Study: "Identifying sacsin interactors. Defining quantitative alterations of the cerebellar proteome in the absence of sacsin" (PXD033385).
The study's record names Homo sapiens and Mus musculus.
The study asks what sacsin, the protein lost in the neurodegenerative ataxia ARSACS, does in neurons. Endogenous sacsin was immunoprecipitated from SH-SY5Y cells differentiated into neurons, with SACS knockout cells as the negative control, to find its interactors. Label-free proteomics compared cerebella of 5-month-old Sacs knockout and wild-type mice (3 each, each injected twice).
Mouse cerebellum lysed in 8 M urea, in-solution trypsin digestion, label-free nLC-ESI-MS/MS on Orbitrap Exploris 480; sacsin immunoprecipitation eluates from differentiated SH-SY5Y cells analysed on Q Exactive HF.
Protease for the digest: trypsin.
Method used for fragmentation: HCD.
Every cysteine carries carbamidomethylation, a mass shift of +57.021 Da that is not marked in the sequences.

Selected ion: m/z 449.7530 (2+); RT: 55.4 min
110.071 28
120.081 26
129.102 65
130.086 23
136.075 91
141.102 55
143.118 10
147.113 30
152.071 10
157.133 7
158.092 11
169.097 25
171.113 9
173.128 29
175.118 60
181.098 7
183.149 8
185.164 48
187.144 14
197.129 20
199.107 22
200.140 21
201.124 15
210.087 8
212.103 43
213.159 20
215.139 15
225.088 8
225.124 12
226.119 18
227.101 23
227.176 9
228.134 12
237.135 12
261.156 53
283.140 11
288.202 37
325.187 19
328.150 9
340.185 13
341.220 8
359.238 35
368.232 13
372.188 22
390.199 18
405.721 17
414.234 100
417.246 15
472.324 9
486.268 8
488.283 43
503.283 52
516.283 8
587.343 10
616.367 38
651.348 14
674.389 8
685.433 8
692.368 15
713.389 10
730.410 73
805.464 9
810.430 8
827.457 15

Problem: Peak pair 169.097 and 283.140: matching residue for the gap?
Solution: With a residue mass of 114.043, asparagine (N) matches the gap of 114.043.

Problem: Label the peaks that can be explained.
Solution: y1 (147.113), y2 (261.156), y3 (390.199), y4 (503.283), y5 (616.367), y6 (730.410), y7 (827.457), y7++ (414.234), b2 (169.097), b3 (283.140), y1-H2O (129.102), y1-NH3 (130.086), y3-H2O (372.188), y6-NH3 (713.389), y7-NH3 (810.430), y7-NH3++ (405.721), a2 (141.102), internal PNI (325.187), internal NIL (341.220)

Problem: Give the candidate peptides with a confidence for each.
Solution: APNILENK
Confidence in the match: high, 99%
Close rivals: -

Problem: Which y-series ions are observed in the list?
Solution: y1, y2, y3, y4, y5, y6 and y7.

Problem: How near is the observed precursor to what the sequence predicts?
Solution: The computed m/z is 449.7533; the error is therefore -0.6 ppm.